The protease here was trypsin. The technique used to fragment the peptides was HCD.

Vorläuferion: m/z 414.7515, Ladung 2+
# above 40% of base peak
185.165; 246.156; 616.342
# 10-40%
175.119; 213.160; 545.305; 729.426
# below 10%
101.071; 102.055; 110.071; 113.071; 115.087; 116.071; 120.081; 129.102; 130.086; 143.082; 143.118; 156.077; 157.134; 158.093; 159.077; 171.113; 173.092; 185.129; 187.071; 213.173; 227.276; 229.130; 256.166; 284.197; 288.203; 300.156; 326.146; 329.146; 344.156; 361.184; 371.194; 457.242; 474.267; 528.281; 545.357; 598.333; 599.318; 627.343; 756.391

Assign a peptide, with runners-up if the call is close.
VLAAIDAR
Probability: 98%

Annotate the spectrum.
int(AA-CO) = 115.087 | int(AA) = 143.082 | int(LA-CO) = 157.134 | y1-NH3 = 158.093 | int(DA-CO) = 159.077 | y1 = 175.119 | int(LA) = 185.129 | a2 = 185.165 | int(DA) = 187.071 | b2 = 213.160 | y2-NH3 = 229.130 | y2 = 246.156 | int(LAA) = 256.166 | b3 = 284.197 | int(AID) = 300.156 | y3-NH3 = 344.156 | y3 = 361.184 | int(AAID) = 371.194 | y4-NH3 = 457.242 | y4 = 474.267 | y5-NH3 = 528.281 | y5 = 545.305 | y6-H2O = 598.333 | y6-NH3 = 599.318 | y6 = 616.342 | y7 = 729.426